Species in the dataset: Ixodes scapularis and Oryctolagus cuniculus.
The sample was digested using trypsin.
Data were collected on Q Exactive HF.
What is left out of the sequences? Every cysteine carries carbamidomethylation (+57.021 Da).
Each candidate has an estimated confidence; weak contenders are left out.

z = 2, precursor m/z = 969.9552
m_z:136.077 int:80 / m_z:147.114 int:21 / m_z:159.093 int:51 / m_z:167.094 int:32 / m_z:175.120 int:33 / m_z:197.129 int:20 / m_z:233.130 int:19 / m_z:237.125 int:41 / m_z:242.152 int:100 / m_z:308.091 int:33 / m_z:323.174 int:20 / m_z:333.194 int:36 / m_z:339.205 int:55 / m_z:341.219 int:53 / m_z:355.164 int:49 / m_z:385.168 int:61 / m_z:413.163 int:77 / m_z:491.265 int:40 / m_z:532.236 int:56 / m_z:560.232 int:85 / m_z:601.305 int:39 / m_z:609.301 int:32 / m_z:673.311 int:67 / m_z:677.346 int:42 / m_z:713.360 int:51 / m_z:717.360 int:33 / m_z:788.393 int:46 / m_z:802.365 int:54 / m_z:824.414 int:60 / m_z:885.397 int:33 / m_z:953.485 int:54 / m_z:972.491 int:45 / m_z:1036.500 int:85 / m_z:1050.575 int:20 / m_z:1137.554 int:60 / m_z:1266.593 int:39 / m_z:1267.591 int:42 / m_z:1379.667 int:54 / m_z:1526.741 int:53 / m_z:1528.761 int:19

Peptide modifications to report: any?
Modifications to report: none.

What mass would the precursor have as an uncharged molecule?
1937.896 Da, obtained as 2 × (m/z − 1.00728).

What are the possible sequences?
  MSGHFLETPDFWGTWK (99%)

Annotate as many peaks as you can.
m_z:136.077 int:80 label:unassigned / m_z:147.114 int:21 label:y1+ / m_z:159.093 int:51 label:imm W / m_z:167.094 int:32 label:unassigned / m_z:175.120 int:33 label:unassigned / m_z:197.129 int:20 label:unassigned / m_z:233.130 int:19 label:unassigned / m_z:237.125 int:41 label:unassigned / m_z:242.152 int:100 label:unassigned / m_z:308.091 int:33 label:unassigned / m_z:323.174 int:20 label:unassigned / m_z:333.194 int:36 label:y2+ / m_z:339.205 int:55 label:unassigned / m_z:341.219 int:53 label:unassigned / m_z:355.164 int:49 label:unassigned / m_z:385.168 int:61 label:a4+ / m_z:413.163 int:77 label:b4+ / m_z:491.265 int:40 label:y4+ / m_z:532.236 int:56 label:a5+ / m_z:560.232 int:85 label:b5+ / m_z:601.305 int:39 label:unassigned / m_z:609.301 int:32 label:unassigned / m_z:673.311 int:67 label:b6+ / m_z:677.346 int:42 label:y5+ / m_z:713.360 int:51 label:unassigned / m_z:717.360 int:33 label:unassigned / m_z:788.393 int:46 label:unassigned / m_z:802.365 int:54 label:b7+ / m_z:824.414 int:60 label:y6+ / m_z:885.397 int:33 label:b8-H2O+ / m_z:953.485 int:54 label:unassigned / m_z:972.491 int:45 label:unassigned / m_z:1036.500 int:85 label:y8+ / m_z:1050.575 int:20 label:unassigned / m_z:1137.554 int:60 label:y9+ / m_z:1266.593 int:39 label:y10+ / m_z:1267.591 int:42 label:y10+ iso1 / m_z:1379.667 int:54 label:y11+ / m_z:1526.741 int:53 label:y12+ / m_z:1528.761 int:19 label:unassigned